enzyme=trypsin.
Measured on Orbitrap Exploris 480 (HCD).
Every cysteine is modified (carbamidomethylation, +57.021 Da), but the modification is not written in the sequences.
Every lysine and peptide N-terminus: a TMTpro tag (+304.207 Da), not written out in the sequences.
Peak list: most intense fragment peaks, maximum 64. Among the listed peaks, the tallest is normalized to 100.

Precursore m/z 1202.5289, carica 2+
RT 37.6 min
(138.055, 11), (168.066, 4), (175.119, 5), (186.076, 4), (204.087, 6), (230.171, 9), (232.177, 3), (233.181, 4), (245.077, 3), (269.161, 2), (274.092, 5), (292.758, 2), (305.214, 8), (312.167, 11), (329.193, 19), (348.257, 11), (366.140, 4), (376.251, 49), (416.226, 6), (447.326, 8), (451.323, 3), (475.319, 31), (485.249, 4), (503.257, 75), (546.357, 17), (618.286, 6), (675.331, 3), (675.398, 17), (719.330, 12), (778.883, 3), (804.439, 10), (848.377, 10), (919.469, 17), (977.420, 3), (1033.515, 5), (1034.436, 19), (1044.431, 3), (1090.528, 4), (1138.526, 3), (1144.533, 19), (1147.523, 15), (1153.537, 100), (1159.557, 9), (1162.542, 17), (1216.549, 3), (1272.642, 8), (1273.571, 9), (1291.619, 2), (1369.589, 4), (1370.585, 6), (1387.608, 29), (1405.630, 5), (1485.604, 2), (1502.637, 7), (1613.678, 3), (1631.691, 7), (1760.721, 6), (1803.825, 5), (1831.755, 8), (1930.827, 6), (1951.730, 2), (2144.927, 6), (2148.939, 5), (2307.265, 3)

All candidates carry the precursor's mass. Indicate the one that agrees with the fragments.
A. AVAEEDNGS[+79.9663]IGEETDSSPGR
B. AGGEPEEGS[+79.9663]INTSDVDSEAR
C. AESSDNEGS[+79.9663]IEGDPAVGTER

Result: A, AVAEEDNGS[+79.9663]IGEETDSSPGR. b and y ion matches: 19 for A, 3 for B and 2 for C.

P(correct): 0.99
Peaks accounted for: 175.119 = y1; 245.077 = ED internal; 305.214 = intact tag; 312.167 = y3-NH3; 329.193 = y3; 348.257 = a1; 376.251 = b1; 416.226 = y4; 447.326 = a2; 475.319 = b2; 485.249 = y5-H2O; 503.257 = y5; 546.357 = b3; 618.286 = y6; 675.398 = b4; 719.330 = y7; 804.439 = b5; 848.377 = y8; 919.469 = b6; 977.420 = y9; 1033.515 = b7; 1034.436 = y10; 1090.528 = b8; 1147.523 = y11; 1153.537 = p-H3PO4²⁺; 1159.557 = b9-H3PO4; 1216.549 = y12-H3PO4; 1272.642 = b10-H3PO4; 1273.571 = y13-H3PO4; 1387.608 = y14-H3PO4; 1485.604 = y14; 1502.637 = y15-H3PO4; 1631.691 = y16-H3PO4; 1760.721 = y17-H3PO4; 1803.825 = b15-H3PO4; 1831.755 = y18-H3PO4; 1930.827 = y19-H3PO4